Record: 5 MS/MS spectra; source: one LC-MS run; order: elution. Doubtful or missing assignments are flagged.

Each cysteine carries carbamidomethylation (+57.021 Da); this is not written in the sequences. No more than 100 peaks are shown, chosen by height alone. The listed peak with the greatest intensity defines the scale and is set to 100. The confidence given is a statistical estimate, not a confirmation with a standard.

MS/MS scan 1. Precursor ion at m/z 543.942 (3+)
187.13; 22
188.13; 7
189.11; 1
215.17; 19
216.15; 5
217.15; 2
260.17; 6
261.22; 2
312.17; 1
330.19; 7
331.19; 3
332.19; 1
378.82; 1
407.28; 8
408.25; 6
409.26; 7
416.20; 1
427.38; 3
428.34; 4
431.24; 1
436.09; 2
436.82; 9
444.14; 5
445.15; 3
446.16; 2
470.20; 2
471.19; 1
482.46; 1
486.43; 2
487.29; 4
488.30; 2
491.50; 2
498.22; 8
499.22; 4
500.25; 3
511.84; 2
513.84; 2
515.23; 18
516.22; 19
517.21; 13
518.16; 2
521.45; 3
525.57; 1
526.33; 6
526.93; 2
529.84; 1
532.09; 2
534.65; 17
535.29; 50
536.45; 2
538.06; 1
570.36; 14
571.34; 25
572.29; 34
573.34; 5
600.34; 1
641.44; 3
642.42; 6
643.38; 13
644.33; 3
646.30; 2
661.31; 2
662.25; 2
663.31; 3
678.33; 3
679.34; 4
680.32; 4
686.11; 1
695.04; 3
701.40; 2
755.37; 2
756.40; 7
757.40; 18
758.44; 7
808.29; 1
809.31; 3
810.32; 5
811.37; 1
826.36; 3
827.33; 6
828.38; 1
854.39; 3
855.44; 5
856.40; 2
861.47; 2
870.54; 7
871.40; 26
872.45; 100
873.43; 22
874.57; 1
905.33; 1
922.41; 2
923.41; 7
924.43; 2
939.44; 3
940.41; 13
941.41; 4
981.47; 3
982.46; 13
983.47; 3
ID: LDEASGANDEIVQLR
Conf.: 98%
Competing matches: nothing close
Mods: none | From protein: Citron Rho-interacting kinase (CIT, O14578)
Fragment matches:
872.45  y7
873.43  y7 M+1
516.22  b5
215.17  b4^2+
515.23  y4
757.40  y6
436.82  y7^2+
330.19  a3

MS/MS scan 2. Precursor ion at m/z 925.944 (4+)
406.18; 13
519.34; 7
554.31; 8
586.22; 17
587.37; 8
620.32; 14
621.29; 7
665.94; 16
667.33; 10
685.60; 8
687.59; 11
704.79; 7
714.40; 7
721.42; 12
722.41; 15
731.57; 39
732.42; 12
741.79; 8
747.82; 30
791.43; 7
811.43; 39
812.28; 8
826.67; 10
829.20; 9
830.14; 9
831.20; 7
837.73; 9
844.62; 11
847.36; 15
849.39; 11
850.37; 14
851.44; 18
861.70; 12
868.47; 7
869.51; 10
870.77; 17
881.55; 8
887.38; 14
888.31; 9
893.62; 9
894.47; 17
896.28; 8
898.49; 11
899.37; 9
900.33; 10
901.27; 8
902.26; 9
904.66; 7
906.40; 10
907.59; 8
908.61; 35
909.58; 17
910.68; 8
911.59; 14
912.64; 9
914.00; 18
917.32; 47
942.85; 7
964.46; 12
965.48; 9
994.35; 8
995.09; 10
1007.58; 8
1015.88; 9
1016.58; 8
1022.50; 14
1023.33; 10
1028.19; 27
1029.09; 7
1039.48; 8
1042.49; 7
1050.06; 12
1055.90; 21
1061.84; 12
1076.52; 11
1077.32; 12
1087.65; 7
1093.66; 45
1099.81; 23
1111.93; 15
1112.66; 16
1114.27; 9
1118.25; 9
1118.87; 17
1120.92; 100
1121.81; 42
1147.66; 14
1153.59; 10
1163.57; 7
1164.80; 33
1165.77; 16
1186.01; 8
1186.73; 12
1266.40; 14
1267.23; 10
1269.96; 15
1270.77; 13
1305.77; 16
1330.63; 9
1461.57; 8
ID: DRQDGEEVLQCMPVCGRPVTPIAQN[Deamidated]QTTLGSSR
Conf.: 60%
Competing matches: DRQDGEEVLQCMPVCGRPVTPIAQNQ[Deamidated]TTLGSSR (30%); DRQDGEEVLQCMPVCGRPVTPIAQ[Deamidated]NQTTLGSSR (5%)
From protein: Complement C1r subcomponent-like protein (C1RL, Q9NZP8)
Fragment matches (top candidate):
1120.92  y21^2+
731.57  b12^2+
1164.80  b20^2+
914.00  y17^2+
665.94  b11^2+
1269.96  b22^2+
1266.40  y23^2+
1022.50  y19^2+
620.32  y6
406.18  y4
964.46  y9
721.42  y7
687.59  y13^2+
849.39  y8
965.48  y9 M+1
1330.63  b11
1015.88  b17^2+
1114.27  b19^2+
1186.01  y22^2+
554.31  b5-18
1461.57  b12
942.85  y18^2+
519.34  y5
1042.49  b9
621.29  y6 M+1
1163.57  y11

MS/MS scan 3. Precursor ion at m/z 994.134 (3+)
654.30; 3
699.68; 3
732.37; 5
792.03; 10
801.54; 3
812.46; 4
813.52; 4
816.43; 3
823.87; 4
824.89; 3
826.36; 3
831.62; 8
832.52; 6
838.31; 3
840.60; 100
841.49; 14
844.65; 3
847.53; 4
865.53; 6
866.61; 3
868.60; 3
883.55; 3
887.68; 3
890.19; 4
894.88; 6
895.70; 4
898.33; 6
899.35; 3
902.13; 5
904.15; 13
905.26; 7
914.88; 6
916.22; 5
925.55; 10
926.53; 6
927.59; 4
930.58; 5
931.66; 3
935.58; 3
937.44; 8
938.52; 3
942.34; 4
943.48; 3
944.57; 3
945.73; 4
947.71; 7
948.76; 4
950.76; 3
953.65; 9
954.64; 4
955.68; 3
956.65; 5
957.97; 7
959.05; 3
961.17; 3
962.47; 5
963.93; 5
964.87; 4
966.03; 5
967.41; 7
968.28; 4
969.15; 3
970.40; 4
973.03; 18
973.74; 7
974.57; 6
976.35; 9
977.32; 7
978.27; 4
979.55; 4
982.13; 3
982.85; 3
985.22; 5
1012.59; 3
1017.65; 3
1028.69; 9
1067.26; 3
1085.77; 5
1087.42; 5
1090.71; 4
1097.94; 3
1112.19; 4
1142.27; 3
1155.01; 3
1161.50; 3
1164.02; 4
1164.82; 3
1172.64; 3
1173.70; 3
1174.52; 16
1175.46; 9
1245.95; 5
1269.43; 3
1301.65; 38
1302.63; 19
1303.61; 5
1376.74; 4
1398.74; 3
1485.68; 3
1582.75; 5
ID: KAPICEIISCEPPPTISNGDFYSNN[Deamidated]R
Conf.: 50%
Competing matches: KAPICEIISCEPPPTISNGDFYSN[Deamidated]NR (45%)
From protein: Complement receptor type 1 (CR1, P17927)
Fragment matches (top candidate):
840.60  y15^2+
1301.65  b11
1302.63  b11 M+1
1174.52  y10
904.15  b16^2+
925.55  b8
792.03  y14^2+
976.35  y17-17^2+ or y17-18^2+
1175.46  y10 M+1
1028.69  y18^2+
926.53  b8 M+1
1087.42  y9
1582.75  y14
812.46  b7
654.30  y5
1172.64  b10
1012.59  b9
1485.68  y13
1398.74  b12

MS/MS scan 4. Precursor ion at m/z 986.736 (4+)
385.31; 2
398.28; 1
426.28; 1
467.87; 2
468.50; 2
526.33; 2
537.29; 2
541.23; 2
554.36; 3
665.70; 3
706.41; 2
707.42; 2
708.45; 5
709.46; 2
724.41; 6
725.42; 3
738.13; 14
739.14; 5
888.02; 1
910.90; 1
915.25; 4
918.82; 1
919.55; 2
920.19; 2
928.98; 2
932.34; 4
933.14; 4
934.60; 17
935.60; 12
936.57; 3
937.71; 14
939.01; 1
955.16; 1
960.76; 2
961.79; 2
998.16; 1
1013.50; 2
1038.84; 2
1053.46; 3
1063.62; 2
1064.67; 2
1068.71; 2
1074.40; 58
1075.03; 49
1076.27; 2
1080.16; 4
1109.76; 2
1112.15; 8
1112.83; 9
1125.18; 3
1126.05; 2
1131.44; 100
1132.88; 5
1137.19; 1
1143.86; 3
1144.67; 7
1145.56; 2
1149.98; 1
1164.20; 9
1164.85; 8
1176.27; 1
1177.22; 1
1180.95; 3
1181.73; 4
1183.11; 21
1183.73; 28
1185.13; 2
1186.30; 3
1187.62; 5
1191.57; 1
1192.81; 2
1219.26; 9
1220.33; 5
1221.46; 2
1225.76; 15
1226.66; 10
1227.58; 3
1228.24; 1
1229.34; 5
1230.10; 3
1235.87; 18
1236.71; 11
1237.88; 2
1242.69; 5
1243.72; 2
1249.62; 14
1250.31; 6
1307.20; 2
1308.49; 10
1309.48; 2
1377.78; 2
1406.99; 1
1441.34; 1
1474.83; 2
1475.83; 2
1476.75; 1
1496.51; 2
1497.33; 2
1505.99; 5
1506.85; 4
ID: VVAQGVGIPEDSIFTM[Oxidation]ADRGECVPGEQEPEPILIPR, carrying a sodium ion in place of a proton (+21.982 Da) at an undetermined site
Conf.: 85%
Competing matches: nothing close
From protein: Protein AMBP (AMBP, P02760)
Fragment matches:
1131.44  y20^2+
1074.40  y28^3+
1183.11  y32^3+
1235.87  b23^2+
934.60  y8
1225.76  y33^3+
738.13  y13^2+
1249.62  y34^3+
935.60  y8 M+1
1164.20  y31^3+
724.41  b8
708.45  y6
554.36  b6
1186.30  b22^2+
725.42  b8 M+1
1475.83  y13 M+1
1474.83  y13
706.41  b8-18
467.87  y8^2+
709.46  y6 M+1

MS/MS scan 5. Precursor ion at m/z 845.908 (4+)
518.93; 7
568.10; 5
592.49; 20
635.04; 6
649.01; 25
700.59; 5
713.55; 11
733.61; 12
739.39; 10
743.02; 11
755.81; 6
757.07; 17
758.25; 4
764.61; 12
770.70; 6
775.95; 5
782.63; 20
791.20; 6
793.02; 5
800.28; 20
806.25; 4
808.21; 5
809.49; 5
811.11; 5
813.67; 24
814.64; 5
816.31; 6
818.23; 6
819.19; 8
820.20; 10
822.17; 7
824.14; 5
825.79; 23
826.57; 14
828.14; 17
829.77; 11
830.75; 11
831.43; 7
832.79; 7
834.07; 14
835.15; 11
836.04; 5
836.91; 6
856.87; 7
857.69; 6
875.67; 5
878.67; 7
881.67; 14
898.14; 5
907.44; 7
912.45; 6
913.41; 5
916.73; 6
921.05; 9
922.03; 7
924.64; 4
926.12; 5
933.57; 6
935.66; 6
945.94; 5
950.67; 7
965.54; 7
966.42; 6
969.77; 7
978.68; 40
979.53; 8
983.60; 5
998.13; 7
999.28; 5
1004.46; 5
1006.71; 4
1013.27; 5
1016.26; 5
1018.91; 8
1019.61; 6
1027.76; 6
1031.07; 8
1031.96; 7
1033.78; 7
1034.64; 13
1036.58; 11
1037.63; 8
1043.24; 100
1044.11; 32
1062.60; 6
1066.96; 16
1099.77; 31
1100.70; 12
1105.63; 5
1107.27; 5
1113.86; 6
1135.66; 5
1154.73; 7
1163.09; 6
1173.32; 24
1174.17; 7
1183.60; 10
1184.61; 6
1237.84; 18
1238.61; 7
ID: VFHINQPAEFIEDQSILN[Deamidated]LTFSDCKGNDK
Conf.: 50%
Competing matches: VFHINQPAEFIEDQSILNLTFSDCKGN[Deamidated]DK (40%)
From protein: Cadherin-13 (CDH13, P55290)
Fragment matches (top candidate):
1043.24  y18^2+
978.68  y17^2+
1099.77  y19^2+
649.01  b11^2+
1173.32  y20^2+
813.67  y14^2+
782.63  y20^3+
592.49  b10^2+
1237.84  y21^2+
757.07  y13^2+
881.67  y23^3+
733.61  y19^3+
1036.58  b9
713.55  b12^2+
1183.60  b10
739.39  b6
921.05  y16^2+
1037.63  b9 M+1
907.44  b8
1184.61  b10 M+1

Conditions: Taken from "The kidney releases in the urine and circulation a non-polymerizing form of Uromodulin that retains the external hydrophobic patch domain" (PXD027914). Organism: Homo sapiens. Digestion of the proteins employed trypsin. Frag. method: CID. Fragment tolerance: 0.5 m/z.